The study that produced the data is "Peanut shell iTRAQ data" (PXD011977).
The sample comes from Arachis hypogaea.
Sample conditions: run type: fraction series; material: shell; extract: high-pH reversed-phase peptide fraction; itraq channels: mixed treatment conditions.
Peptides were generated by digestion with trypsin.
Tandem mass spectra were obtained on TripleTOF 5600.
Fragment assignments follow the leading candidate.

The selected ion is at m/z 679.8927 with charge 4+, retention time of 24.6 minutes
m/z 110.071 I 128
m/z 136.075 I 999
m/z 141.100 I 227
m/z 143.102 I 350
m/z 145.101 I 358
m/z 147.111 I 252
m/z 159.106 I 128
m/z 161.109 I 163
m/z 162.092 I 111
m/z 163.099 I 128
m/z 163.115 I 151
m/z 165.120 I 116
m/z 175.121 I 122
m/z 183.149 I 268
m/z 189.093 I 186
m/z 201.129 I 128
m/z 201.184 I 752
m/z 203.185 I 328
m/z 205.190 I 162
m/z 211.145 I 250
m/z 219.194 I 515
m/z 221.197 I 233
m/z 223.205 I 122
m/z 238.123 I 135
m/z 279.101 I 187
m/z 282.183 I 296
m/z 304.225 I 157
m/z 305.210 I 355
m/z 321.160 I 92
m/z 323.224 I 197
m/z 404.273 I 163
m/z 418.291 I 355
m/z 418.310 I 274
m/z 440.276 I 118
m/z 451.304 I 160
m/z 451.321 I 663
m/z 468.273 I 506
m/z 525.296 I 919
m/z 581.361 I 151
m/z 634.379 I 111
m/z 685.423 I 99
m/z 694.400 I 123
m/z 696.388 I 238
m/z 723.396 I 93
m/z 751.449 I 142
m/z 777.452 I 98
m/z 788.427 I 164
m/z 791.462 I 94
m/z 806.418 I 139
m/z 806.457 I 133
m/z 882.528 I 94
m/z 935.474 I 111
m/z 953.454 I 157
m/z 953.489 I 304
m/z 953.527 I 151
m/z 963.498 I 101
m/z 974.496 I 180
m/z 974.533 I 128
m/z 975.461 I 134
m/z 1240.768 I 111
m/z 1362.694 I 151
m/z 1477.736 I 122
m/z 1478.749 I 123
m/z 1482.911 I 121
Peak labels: y1 at 451.321, y5 at 1240.768, y6^2 at 685.423, y7 at 1482.911, y10^2 at 882.528, b1 at 468.273, b2 at 525.296, b4 at 723.396, b6 at 953.489, b6-H2O at 935.474, a1 at 440.276, int. PLA at 282.183, imm Y at 136.075, intact tag at 305.210
Sequence: [iTRAQ8plex]-YGPTTEPLAIEDEIK[iTRAQ8plex]K[iTRAQ8plex] (99%)
PTMs: an iTRAQ 8-plex tag on the N-terminus, an iTRAQ 8-plex tag on K15 and an iTRAQ 8-plex tag on K16
Formula: C102[13C]21H202N27[15N]3O37
Theoretical neutral mass: 2715.5463 Da
Precursor error: -1.7 ppm
Intensity explained: 33%
Bonds covered: 8 of 15
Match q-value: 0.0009
Residues whose order the peaks leave open: P3-T4, T5-E6, P7-A9, D12-K15